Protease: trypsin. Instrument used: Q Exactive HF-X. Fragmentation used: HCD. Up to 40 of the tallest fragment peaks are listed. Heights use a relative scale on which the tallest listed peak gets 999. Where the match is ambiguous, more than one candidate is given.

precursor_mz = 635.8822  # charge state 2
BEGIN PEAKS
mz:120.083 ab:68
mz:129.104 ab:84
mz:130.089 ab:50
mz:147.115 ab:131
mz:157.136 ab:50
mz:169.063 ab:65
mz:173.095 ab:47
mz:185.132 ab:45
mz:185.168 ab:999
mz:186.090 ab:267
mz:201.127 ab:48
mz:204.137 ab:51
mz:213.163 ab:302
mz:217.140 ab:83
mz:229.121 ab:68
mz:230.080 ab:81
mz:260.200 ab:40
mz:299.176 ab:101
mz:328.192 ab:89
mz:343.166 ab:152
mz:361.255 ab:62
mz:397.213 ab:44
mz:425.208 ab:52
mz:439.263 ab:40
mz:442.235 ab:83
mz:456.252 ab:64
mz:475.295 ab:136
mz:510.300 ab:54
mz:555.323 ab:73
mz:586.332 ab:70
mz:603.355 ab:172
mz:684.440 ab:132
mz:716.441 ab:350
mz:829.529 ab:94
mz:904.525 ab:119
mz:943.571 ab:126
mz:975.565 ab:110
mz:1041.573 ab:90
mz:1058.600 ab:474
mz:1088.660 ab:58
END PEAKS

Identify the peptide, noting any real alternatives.
VIDNLLQNTLK, probability 0.99

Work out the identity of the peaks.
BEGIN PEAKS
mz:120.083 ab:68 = unassigned
mz:129.104 ab:84 = y(1)-H2O
mz:130.089 ab:50 = y(1)-NH3
mz:147.115 ab:131 = y(1)
mz:157.136 ab:50 = unassigned
mz:169.063 ab:65 = unassigned
mz:173.095 ab:47 = unassigned
mz:185.132 ab:45 = unassigned
mz:185.168 ab:999 = a(2)
mz:186.090 ab:267 = unassigned
mz:201.127 ab:48 = int. ID-CO
mz:204.137 ab:51 = unassigned
mz:213.163 ab:302 = b(2)
mz:217.140 ab:83 = unassigned
mz:229.121 ab:68 = int. ID
mz:230.080 ab:81 = int. DN
mz:260.200 ab:40 = y(2)
mz:299.176 ab:101 = unassigned
mz:328.192 ab:89 = b(3)
mz:343.166 ab:152 = int. IDN
mz:361.255 ab:62 = unassigned
mz:397.213 ab:44 = unassigned
mz:425.208 ab:52 = b(4)-NH3
mz:439.263 ab:40 = unassigned
mz:442.235 ab:83 = b(4)
mz:456.252 ab:64 = int. IDNL
mz:475.295 ab:136 = y(4)
mz:510.300 ab:54 = unassigned
mz:555.323 ab:73 = b(5)
mz:586.332 ab:70 = y(5)-NH3
mz:603.355 ab:172 = y(5)
mz:684.440 ab:132 = unassigned
mz:716.441 ab:350 = y(6)
mz:829.529 ab:94 = y(7)
mz:904.525 ab:119 = unassigned
mz:943.571 ab:126 = y(8)
mz:975.565 ab:110 = unassigned
mz:1041.573 ab:90 = y(9)-NH3
mz:1058.600 ab:474 = y(9)
mz:1088.660 ab:58 = unassigned
END PEAKS